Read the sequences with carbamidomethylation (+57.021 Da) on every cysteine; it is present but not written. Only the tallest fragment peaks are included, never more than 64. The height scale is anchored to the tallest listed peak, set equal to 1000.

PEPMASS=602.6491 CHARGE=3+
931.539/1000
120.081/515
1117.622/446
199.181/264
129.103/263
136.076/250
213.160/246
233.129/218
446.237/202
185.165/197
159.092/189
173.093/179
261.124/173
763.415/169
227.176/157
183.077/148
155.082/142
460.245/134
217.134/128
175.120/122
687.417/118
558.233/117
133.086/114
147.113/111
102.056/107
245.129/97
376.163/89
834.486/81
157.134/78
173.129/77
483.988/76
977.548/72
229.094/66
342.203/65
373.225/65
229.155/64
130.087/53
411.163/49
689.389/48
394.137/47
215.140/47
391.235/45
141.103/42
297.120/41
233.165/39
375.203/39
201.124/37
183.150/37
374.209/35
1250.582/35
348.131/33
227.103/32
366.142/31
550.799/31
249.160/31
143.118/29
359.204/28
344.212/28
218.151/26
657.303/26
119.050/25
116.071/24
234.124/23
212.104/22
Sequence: EANNFLWPFKLSSPR - 99%
Formula: C85H124N22O22 | Precursor mass error: -0.3 ppm | Cleavages seen: 8 of 14 | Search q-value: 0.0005 | Species: Mus musculus
What each peak is: y8 931.54; F immonium 120.08; y9 1117.62; y4 446.24; W immonium 159.09; a2 173.09; b2-H2O 183.08; int PF-CO 217.13; y1 175.12; y6 687.42; b5-H2O 558.23; a1 102.06; int PF 245.13; int NNF 376.16; y7 834.49; int LS-CO 173.13; int NN 229.09; int PFK 373.23; b4-H2O 411.16; y11++ 689.39; b3-H2O 297.12; int NFL 375.20; int LS 201.12; y9-NH3++ 550.80; y3 359.20; y6++ 344.21

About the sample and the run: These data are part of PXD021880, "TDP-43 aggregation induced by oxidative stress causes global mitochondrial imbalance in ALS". The specimen is from Mus musculus. The protease here was trypsin. Instrument used: Q Exactive HF. Fragment peaks have been charge-reduced to 1+ wherever their charge could be determined.